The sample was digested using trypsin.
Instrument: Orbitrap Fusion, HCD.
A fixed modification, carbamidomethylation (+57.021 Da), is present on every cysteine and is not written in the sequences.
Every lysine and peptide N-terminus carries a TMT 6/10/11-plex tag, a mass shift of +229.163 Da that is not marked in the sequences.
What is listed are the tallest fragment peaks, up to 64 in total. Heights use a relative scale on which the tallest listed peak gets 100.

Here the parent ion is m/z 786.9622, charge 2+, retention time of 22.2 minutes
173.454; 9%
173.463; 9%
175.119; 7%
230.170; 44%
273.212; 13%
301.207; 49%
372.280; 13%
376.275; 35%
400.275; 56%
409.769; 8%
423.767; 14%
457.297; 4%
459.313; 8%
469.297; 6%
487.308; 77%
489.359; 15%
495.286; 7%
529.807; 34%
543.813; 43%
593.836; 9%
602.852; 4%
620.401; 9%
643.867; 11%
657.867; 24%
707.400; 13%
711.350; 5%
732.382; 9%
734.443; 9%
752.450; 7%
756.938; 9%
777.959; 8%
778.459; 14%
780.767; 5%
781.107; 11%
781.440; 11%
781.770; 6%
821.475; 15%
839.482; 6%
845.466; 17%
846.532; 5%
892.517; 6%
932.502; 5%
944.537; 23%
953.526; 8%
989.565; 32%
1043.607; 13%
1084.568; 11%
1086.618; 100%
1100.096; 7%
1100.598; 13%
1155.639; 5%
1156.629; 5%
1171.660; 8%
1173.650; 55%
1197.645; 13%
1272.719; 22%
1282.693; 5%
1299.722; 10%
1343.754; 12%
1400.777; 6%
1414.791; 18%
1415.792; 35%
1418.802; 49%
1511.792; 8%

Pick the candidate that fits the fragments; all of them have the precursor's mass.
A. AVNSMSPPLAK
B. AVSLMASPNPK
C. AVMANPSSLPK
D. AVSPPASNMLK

Chosen: D (AVSPPASNMLK). Count of matched b and y ions: 7 for A, 10 for B, 7 for C and 20 for D.

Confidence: confident, 99%
Peak identities: 230.170 [cleaved tag] | 273.212 [a1] | 301.207 [b1] | 372.280 [a2] | 376.275 [y1] | 400.275 [b2] | 459.313 [a3] | 469.297 [b3-H2O] | 487.308 [b3] | 489.359 [y2] | 495.286 [y7++] | 543.813 [y8++] | 620.401 [y3] | 734.443 [y4] | 752.450 [b6] | 777.959 [precursor-H2O++] | 778.459 [precursor-H2O++ isotope] | 821.475 [y5] | 839.482 [b7] | 892.517 [y6] | 953.526 [b8] | 989.565 [y7] | 1084.568 [b9] | 1086.618 [y8] | 1155.639 [y9-H2O] | 1156.629 [y9-NH3] | 1173.650 [y9] | 1197.645 [b10] | 1272.719 [y10]